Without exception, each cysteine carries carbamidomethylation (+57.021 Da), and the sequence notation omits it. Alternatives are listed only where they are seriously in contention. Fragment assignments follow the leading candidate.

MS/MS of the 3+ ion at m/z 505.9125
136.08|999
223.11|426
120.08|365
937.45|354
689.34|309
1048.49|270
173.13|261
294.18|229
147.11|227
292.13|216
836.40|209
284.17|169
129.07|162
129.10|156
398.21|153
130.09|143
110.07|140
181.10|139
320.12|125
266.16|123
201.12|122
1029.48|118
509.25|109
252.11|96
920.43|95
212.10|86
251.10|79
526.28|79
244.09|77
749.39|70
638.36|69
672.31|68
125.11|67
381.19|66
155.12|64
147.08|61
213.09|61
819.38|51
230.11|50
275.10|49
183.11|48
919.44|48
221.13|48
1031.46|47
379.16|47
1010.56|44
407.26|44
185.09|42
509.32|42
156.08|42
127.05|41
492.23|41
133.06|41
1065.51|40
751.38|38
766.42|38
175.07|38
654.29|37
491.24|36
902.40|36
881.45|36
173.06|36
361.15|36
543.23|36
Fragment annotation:
imm. H: 110.07
imm. F: 120.08
y1-H2O: 129.10
y1-NH3: 130.09
imm. Y: 136.08
internal-SS-CO: 147.08
y1: 147.11
a2: 173.13
internal-SS: 175.07
b2-H2O: 183.11
b2: 201.12
internal-QT-H2O: 212.10
internal-SY-CO: 223.11
internal-QT: 230.11
internal-SY: 251.10
internal-NH: 252.11
y2-H2O: 266.16
y2: 284.17
internal-YQ: 292.13
internal-SYQ-H2O: 361.15
internal-SYQ: 379.16
y3-NH3: 381.19
y3: 398.21
y4-NH3: 509.25
y4: 526.28
internal-YQNH: 543.23
y5-NH3: 672.31
y5: 689.34
y6-NH3: 819.38
y6: 836.40
y7-H2O: 919.44
y7-NH3: 920.43
y7: 937.45
y8-NH3: 1048.49
y8: 1065.51
Shortlist:
#1 LSSYQTFYQNHK | confident
Mods: none
Molecular formula: C69H98N18O21
Mass error: +0.2 ppm
Intensity explained: 75%
Bonds covered: 9 of 11
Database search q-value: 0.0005
Protein's organism: Spodoptera frugiperda
Neutral mass: 1514.716 Da
Order not fixed by the main ion series: L1-S2, S3-Y4

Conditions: Organisms in this study: Spodoptera frugiperda and Trichoplusia ni. The protease here was trypsin. Charge deconvolution was applied to those fragments whose charge was readable.